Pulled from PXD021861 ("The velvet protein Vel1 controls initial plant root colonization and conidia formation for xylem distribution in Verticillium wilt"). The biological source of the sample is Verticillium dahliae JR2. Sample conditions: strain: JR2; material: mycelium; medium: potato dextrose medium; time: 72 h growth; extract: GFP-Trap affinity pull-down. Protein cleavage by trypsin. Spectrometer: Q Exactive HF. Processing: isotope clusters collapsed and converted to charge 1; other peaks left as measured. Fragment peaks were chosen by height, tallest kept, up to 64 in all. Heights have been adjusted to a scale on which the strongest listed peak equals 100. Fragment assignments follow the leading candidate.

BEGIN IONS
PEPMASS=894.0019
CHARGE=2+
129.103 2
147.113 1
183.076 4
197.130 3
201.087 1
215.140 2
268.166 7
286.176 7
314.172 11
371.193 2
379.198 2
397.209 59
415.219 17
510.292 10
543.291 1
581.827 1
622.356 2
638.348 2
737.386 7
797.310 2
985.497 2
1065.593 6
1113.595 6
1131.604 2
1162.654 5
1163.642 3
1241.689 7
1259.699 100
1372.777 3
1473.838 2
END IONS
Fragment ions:
- 129.103: y1-H2O
- 147.113: y1
- 183.076: b2-H2O
- 197.130: int(IT-H2O)
- 201.087: b2
- 215.140: int(IT)
- 286.176: a3
- 314.172: b3
- 397.209: b4-H2O
- 415.219: b4
- 510.292: b5-H2O
- 581.827: y11^2+
- 638.348: y5
- 1065.593: y10
- 1162.654: y11
- 1241.689: y12-H2O
- 1259.699: y12
- 1372.777: y13
- 1473.838: y14
Assignment: [Acetyl]-SAITIPPGGTIVDTFKK 0.99
Share of listed intensity explained: 87%
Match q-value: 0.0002
From protein: Glycolipid transfer protein domain-containing protein (BJF96_g5404, A0A2J8CS32)
Species: Verticillium dahliae
Neutral mass: 1785.989 Da